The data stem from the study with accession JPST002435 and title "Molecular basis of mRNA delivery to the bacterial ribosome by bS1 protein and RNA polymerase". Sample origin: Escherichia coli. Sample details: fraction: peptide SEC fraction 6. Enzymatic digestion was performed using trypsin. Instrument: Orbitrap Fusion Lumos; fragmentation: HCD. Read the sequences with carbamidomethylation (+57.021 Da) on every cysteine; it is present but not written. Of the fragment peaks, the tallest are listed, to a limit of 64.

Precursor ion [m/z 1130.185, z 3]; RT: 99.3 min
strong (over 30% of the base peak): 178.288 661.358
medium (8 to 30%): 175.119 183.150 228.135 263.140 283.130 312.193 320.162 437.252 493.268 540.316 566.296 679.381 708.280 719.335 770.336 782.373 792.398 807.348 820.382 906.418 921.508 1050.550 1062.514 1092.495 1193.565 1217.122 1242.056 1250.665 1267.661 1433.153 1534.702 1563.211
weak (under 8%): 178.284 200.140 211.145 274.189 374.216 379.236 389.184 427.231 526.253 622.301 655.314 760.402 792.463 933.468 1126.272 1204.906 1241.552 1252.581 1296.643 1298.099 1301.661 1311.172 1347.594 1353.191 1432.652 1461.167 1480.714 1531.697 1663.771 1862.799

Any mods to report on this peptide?
Yes, it is modified: oxidation on M18.

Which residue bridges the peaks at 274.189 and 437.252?
The gap amounts to 163.063; the matching residue is tyrosine (Y) at residue mass 163.063.

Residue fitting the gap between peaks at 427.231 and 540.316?
The separation is 113.085, consistent with leucine or isoleucine (L/I) at residue mass 113.084.

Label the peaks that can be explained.
175.119  y1
274.189  y2
437.252  y3
566.296  y4
679.381  y5
792.463  y6
921.508  y7
1050.550  y8
1250.665  y10
228.135  b2
427.231  b4
540.316  b5
760.402  b7
1862.799  b16
200.140  a2

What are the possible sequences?
1. NIAQLGYDEDEDQEELEM[Oxidation]SLEEIIEYVR 99%

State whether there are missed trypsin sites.
No.

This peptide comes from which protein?
UPF0149 protein YgfB (ygfB, P0A8C6), residues 139 to 166.

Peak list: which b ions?
b2, b4, b5, b7 and b16.

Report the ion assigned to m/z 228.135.
The ion b2 accounts for m/z 228.135: the first 2 residues (NI), charge 1+.